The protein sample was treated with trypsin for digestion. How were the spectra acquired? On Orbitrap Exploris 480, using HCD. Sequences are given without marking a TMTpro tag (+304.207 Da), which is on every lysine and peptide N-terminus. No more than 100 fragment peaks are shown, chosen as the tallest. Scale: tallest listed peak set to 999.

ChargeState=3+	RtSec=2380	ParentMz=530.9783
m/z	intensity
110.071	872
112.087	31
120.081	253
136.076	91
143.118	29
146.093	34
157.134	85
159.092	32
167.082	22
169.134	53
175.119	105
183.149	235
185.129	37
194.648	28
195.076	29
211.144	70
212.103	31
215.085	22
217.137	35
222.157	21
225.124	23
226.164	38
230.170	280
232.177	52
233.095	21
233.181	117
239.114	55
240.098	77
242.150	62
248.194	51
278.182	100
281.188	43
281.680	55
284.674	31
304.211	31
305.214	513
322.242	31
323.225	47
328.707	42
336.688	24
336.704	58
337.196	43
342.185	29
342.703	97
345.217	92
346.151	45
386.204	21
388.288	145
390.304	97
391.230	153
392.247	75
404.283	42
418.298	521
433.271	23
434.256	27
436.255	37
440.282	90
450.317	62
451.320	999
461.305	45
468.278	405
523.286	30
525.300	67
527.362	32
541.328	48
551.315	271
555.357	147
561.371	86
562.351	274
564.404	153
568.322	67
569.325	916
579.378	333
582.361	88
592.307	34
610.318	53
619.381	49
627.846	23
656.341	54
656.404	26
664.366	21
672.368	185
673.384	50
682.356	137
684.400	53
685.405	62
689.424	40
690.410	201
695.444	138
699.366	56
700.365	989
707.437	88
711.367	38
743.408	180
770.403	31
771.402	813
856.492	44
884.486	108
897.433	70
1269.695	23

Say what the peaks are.
451.320,y1
226.164,y1++
579.378,y2
707.437,y3
468.278,b1
569.325,b2
700.365,b3
771.402,b4
884.486,b5
561.371,y2-H2O
562.351,y2-NH3
281.680,y2-NH3++
689.424,y3-H2O
690.410,y3-NH3
551.315,b2-H2O
682.356,b3-H2O
440.282,a1
541.328,a2
672.368,a3
743.408,a4
856.492,a5
525.300,p-NH3+++
157.134,internal AL-CO
185.129,internal AL
215.085,internal TM-H2O
233.095,internal TM
242.150,internal LQ
136.076,Y immonium
305.214,tag ion

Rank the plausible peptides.
YTMALQQK
Match probability: 99%
Other contenders: none close

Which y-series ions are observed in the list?
y1, y2 and y3.